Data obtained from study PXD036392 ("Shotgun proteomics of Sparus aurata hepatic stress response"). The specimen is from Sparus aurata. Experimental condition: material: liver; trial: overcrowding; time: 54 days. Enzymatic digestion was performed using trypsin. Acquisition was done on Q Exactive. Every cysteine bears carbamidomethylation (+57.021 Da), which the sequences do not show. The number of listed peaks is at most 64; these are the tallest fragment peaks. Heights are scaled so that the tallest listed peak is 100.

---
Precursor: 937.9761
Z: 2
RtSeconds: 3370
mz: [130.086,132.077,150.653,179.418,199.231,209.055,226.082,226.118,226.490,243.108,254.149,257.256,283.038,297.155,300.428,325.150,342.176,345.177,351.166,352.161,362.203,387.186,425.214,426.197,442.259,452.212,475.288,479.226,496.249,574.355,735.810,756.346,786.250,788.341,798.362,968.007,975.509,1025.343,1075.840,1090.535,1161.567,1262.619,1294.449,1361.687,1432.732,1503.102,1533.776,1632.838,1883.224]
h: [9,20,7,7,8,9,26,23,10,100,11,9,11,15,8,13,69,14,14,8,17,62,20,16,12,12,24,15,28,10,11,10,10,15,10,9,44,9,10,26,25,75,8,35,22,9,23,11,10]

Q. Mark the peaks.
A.
y3 362.203
y4 475.288
y5 574.355
y9 975.509
y10 1090.535
y11 1161.567
y12 1262.619
y13 1361.687
y14 1432.732
y15 1533.776
y16 1632.838
b2 243.108
b3 342.176
y1-NH3 130.086
y3-NH3 345.177
b2-NH3 226.082
b3-NH3 325.150
b4-H2O 425.214
b4-NH3 426.197
b5-H2O 496.249
internal-VTAD 387.186

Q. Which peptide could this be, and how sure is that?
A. NQVTAVTADGSEQVINTK
Chance of being right: 99%
Could also be: nothing close

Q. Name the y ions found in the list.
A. y3, y4, y5, y9, y10, y11, y12, y13, y14, y15 and y16.

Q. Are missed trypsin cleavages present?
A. None were missed.